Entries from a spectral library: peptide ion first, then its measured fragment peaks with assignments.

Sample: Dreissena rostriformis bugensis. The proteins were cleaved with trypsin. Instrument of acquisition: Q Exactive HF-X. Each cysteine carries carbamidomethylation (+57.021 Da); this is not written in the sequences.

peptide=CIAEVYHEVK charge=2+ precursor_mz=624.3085
246.127;100 [a(2)]
136.076;91 [imm. Y]
129.102;37 [y(1)-H2O]
974.494;34 [y(8)]
764.353;32
803.446;31
127.087;28
690.361;26
531.264;23
603.290;21
689.355;21
175.119;21
559.776;20
964.468;19
244.093;19
279.098;19
155.081;18
201.087;18
173.092;18
110.072;16 [imm. H]
802.443;16
729.322;16
562.304;16
1046.533;15
877.440;15
147.113;15 [y(1)]
212.103;15
975.512;14
561.299;14
446.271;14
274.122;14 [b(2)]
240.098;13
102.055;13 [imm. E]
1061.528;13
518.189;13
791.282;12
932.485;12
658.807;11
665.284;11
725.824;11
101.071;11
195.076;11
216.097;10
226.083;10
725.328;10
667.808;10
230.114;10
133.043;10 [a(1)]
675.346;10 [y(5)]
213.088;10
1118.541;9
245.074;9
130.087;9 [y(1)-NH3]
576.298;9
512.291;9
828.385;9
794.422;8
774.418;8 [y(6)]
199.071;8
647.229;8
1003.514;8
229.100;8
241.082;8
529.242;8 [internal-EVYH]
Confidence in the match: 99%

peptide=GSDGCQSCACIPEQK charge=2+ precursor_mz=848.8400
501.267;100 [y(4)]
258.145;18 [y(2)-NH3]
275.172;15 [y(2)]
1092.472;14 [y(9)]
129.102;10 [y(1)-H2O]
1194.591;10
355.162;9 [internal-PEQ]
133.043;9 [imm. C(cam)]
147.113;8 [y(1)]
257.161;8 [y(2)-H2O]
845.423;8 [y(7)]
204.087;7
226.118;7
1005.448;7 [y(8)]
774.379;7 [y(6)]
614.349;6 [y(5)]
232.111;6
900.446;6
840.392;6
483.254;6 [y(4)-H2O]
334.135;6
227.102;5 [internal-PE]
138.055;5
130.087;5 [y(1)-NH3]
386.204;5 [y(3)-H2O]
839.891;5
1193.594;5
479.137;4 [internal-SCAC]
1195.572;4
289.097;4 [internal-CQ]
110.072;4
373.172;4
409.843;4
465.246;3
240.135;3
1220.512;3
459.132;3 [b(5)-H2O]
484.238;3 [y(4)-NH3]
243.144;3
1203.509;3 [y(10)-NH3]
477.136;3 [b(5)]
1221.551;3
218.060;3 [internal-GC]
101.071;3 [imm. Q]
1207.513;3
1075.453;3 [y(9)-NH3]
409.773;3
175.119;3
653.326;3
461.140;3 [internal-DGCQ]
169.097;3
923.292;3 [b(9)]
831.388;3
343.162;3
1014.484;3
178.064;3
414.194;2
244.128;2
168.066;2
843.000;2
317.109;2 [b(4)]
147.075;2
242.076;2 [b(3)-H2O]
117.667;2
Confidence in the match: 99%